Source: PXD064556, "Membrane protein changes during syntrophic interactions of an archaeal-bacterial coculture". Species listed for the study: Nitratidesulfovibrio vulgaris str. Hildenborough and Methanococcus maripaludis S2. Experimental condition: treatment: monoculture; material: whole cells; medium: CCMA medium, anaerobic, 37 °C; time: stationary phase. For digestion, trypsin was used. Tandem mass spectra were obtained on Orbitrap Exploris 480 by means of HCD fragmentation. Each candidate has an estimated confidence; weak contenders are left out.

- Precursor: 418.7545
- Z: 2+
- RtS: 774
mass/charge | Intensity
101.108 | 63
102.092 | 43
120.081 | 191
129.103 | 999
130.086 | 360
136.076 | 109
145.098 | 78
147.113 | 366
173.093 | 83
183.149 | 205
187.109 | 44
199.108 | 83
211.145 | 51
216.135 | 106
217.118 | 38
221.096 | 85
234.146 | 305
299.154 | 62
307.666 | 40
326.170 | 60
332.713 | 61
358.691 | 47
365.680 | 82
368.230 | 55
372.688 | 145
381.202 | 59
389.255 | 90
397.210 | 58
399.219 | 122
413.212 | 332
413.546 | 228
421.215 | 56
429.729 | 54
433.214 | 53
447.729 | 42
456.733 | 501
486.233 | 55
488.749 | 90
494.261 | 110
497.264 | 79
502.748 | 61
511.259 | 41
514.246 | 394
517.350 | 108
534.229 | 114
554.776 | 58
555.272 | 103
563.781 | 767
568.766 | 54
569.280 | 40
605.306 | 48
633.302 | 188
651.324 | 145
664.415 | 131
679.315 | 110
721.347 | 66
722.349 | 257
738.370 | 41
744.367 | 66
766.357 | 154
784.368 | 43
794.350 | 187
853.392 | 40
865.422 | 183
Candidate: TAFKITR
Conf.: very likely
Competing matches: n/a
PTMs: none | Chemical formula: C38H65N11O10 | Mass error: +3.4 ppm | Backbone bonds with an ion: 4 of 6 | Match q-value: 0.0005 | Neutral mass: 835.494 Da | Residues whose order the peaks leave open: I5-R7
Identified fragments:
389.255 y3
517.350 y4
664.415 y5
332.713 y5^2
368.230 y6^2
173.093 b2
145.098 a2
101.108 Imm-K
120.081 Imm-F